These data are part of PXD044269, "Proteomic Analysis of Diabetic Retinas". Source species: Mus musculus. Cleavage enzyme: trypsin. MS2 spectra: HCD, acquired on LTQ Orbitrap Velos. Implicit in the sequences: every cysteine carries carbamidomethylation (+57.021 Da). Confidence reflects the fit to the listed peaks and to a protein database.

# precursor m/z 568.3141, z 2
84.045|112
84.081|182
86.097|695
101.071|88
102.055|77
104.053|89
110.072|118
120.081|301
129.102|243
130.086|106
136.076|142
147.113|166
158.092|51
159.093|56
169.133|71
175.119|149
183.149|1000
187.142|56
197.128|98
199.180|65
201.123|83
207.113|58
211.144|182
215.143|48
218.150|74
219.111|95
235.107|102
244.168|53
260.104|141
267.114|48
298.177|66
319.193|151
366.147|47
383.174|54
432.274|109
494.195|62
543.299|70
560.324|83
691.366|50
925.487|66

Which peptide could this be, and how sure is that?
PISFMQLTAK
How sure: 99%

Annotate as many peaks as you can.
183.149 -> a2 | 86.097 -> imm. L/I | 120.081 -> imm. F | 129.102 -> y1-H2O | 84.081 -> imm. K-NH3 | 211.144 -> b2 | 147.113 -> y1 | 319.193 -> y3 | 260.104 -> internal MQ | 84.045 -> imm. Q-NH3 | 432.274 -> y4 | 130.086 -> y1-NH3 | 235.107 -> internal SF | 104.053 -> imm. M | 101.071 -> imm. Q | 201.123 -> y2-NH3 | 218.150 -> y2 | 925.487 -> y8 | 298.177 -> b3 | 207.113 -> internal SF-CO | 366.147 -> internal SFM

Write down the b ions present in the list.
b2 and b3.

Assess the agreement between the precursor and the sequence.
Referenced to the computed m/z of 568.3126, the error is +2.6 ppm.

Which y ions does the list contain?
y1, y2, y3, y4 and y8.

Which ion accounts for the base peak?
That peak, m/z 183.149, is a2: the first 2 residues (PI), charge 1+, minus CO.